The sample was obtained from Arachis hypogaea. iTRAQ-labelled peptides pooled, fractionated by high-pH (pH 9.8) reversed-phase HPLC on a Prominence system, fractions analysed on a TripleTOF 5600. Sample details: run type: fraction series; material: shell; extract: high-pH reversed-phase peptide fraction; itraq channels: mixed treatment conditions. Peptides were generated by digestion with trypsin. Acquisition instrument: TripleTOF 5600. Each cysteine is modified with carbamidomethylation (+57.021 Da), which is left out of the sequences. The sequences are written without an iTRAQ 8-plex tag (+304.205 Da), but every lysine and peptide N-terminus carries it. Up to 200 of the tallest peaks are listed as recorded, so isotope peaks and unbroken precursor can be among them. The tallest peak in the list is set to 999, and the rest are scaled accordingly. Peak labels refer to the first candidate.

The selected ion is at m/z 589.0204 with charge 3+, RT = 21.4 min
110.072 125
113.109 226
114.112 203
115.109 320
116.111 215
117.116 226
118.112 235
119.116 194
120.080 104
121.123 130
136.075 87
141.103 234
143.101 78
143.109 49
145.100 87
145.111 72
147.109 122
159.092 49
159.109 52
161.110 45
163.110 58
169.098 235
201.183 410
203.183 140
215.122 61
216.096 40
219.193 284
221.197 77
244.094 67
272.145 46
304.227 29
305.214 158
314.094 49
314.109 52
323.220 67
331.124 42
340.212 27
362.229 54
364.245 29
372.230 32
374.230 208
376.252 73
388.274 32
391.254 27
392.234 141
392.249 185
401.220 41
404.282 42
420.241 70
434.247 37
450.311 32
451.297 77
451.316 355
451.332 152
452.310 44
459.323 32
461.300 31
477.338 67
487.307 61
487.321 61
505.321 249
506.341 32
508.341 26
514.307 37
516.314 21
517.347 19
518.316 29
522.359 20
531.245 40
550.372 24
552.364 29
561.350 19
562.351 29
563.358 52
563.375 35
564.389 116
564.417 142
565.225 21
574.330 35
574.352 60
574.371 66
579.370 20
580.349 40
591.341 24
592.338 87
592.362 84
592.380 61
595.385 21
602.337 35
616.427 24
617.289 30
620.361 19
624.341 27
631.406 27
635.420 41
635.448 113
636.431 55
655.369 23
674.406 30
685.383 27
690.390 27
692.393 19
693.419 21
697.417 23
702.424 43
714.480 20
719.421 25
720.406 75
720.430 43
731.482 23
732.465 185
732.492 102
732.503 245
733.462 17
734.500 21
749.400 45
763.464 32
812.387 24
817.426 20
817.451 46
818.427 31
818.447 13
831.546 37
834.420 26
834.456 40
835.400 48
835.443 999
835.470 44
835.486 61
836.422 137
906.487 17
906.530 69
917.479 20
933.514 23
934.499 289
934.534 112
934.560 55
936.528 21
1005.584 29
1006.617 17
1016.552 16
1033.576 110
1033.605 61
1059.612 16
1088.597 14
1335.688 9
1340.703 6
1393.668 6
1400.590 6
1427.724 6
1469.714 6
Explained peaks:
  113.109 tag reporter
  114.112 tag reporter
  115.109 tag reporter
  116.111 tag reporter
  117.116 tag reporter
  118.112 tag reporter
  119.116 tag reporter
  121.123 tag reporter
  331.124 internal SQD
  364.245 a_1
  392.249 b_1
  451.316 y_1
  477.338 a_2
  487.321 b_2-H2O
  505.321 b_2
  564.389 y_2
  574.352 b_3-H2O
  592.362 b_3
  635.448 y_3
  714.480 y_4-H2O
  720.430 b_4
  732.492 y_4
  817.451 b_5-H2O
  818.427 b_5-NH3
  818.447 b_5-H2O isotope
  831.546 y_5
  835.443 b_5
  917.479 b_6-NH3
  934.499 b_6
  1005.584 a_7
  1016.552 b_7-NH3
  1033.576 b_7
Interpretation: SLSQDVVPALK
Estimated confidence: near certain
Chemical formula: C65[13C]14H137N19[15N]2O23
Calculated monoisotopic mass: 1764.0607 Da
Error: -12.0 ppm
Explained intensity: 41%
Bonds covered: 10 of 10
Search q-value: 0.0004
Protein match: Lipoxygenase (Ahy_A09g046047, A0A445BNU6)
Organism: Arachis hypogaea
Precursor neutral mass: 1764.039 Da
Residues the ladder does not order: none